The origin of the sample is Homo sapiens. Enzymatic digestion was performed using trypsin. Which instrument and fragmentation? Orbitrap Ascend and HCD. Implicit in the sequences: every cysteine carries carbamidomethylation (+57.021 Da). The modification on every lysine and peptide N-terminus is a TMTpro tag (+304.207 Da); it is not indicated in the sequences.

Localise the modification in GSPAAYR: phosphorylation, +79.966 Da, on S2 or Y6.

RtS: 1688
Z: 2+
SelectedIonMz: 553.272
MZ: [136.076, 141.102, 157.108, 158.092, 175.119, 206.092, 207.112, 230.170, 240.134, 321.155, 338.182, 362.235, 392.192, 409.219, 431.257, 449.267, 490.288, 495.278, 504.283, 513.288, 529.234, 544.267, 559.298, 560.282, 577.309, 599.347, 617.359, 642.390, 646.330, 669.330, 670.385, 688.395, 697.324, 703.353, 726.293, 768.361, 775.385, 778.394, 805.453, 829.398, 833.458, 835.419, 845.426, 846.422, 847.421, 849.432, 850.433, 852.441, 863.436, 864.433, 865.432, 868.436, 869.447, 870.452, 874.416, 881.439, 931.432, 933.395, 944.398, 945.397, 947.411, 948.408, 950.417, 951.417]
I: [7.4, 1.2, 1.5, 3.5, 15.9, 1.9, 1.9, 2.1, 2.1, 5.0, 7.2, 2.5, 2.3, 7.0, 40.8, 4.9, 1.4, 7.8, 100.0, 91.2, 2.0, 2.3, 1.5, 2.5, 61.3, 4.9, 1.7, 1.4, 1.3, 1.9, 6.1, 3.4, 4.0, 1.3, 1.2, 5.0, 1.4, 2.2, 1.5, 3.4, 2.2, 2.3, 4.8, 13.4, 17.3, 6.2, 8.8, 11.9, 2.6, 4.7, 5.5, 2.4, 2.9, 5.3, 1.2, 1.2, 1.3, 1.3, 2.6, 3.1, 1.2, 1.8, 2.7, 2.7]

Ion evidence (y2 at 338.182, y3 at 409.219 and y5 at 577.309) fits S2, not Y6. The site is S2: GS[+79.9663]PAAYR.

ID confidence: very high, 99%
Ion assignments: 504.283: parent-98^2; 577.309: y5; 431.257: b2-98; 175.119: y1; 136.076: Imm-Y; 338.182: y2; 409.219: y3; 670.385: b5-98; 768.361: b5; 321.155: y2-17; 599.347: b4-98; 697.324: b4; 158.092: y1-17; 362.235: b1; 560.282: y5-17; 544.267: parent-18^2; 392.192: y3-17; 240.134: internal PAA; 529.234: b2; 669.330: a4; 157.108: y1-18; 646.330: y6-98; 931.432: b6; 726.293: y6-18